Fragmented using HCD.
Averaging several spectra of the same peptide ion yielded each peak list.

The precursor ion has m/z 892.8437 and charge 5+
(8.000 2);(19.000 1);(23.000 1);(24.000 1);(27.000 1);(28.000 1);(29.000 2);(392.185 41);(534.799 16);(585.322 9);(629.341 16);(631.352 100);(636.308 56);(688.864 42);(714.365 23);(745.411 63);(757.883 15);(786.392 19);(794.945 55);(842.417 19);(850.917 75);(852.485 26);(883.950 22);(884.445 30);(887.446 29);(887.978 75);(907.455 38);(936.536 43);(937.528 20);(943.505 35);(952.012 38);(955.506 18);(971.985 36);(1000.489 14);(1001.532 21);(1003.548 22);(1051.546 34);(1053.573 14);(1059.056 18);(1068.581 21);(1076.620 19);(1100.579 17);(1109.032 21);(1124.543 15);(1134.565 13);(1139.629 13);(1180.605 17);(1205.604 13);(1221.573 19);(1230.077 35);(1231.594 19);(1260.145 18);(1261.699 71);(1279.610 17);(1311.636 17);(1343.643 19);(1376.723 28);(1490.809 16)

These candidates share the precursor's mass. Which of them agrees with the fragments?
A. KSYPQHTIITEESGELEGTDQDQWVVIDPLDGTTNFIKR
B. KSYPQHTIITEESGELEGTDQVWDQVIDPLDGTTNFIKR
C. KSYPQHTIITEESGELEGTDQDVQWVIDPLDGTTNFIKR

Option C, KSYPQHTIITEESGELEGTDQDVQWVIDPLDGTTNFIKR. Matches (b and y ions) = 25 for A, 22 for B and 28 for C.

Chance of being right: 0.99
Annotated peaks: 936.54 = y(8); 1051.55 = y(9); 1261.70 = y(11); 631.35 = y(11)^2; 1376.72 = y(12); 688.86 = y(12)^2; 745.41 = y(13)^2; 794.95 = y(14)^2; 887.98 = y(15)^2; 952.01 = y(16)^2; 1001.53 = y(17)^2; 1059.06 = y(18)^2; 1180.61 = y(20)^2; 842.42 = b(7); 955.51 = b(8); 1068.58 = b(9); 534.80 = b(9)^2; 585.32 = b(10)^2; 714.37 = b(12)^2; 757.88 = b(13)^2; 786.39 = b(14)^2; 850.92 = b(15)^2; 907.46 = b(16)^2; 971.99 = b(17)^2; 1000.49 = b(18)^2; 1230.08 = b(22)^2; 1279.61 = b(23)^2; 1343.64 = b(24)^2; 943.51 = y(16)-NH3^2; 1221.57 = b(22)-NH3^2; 937.53 = y(8) isotope